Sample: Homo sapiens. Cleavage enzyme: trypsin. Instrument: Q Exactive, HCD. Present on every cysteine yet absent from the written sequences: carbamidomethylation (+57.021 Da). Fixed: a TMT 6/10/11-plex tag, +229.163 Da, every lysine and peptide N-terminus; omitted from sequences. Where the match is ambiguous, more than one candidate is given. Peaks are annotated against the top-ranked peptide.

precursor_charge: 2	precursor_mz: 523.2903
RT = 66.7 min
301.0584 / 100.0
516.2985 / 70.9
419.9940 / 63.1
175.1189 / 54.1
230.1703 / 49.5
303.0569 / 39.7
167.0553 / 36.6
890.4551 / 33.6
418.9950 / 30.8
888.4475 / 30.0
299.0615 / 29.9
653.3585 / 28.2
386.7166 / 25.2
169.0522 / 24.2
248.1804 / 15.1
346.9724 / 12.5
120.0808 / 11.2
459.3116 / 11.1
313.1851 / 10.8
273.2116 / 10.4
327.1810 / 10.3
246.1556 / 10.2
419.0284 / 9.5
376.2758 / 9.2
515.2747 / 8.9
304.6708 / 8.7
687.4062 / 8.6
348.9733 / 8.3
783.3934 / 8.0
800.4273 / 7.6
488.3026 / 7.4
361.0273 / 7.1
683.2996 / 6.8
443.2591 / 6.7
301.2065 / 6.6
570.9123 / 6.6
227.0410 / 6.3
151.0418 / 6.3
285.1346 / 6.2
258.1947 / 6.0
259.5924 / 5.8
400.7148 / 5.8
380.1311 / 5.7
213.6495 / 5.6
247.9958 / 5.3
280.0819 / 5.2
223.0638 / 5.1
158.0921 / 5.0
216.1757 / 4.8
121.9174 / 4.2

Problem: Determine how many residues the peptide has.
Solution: 7 residues.

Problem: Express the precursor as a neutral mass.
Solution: It is 1044.566 Da, since (m/z − 1.00728) × 2 gives that value.

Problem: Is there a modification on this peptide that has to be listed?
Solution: No, none to report.

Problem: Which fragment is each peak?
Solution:
175.1189,y1 +R
246.1556,y2 +A
301.2065,b1 +A
516.2985,b3 +SQ
653.3585,b4 +H
327.1810,b4++
800.4273,b5 +F
400.7148,b5++
158.0921,y1-NH3
783.3934,b5-NH3
273.2116,a1
488.3026,a3
120.0808,imm(F)
230.1703,whole tag

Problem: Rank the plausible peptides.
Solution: ASQHFAR (confidence 85%); alternatively something unlisted (confidence 15%)

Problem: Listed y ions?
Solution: y1 and y2.

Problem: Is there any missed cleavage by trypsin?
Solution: Count: 0.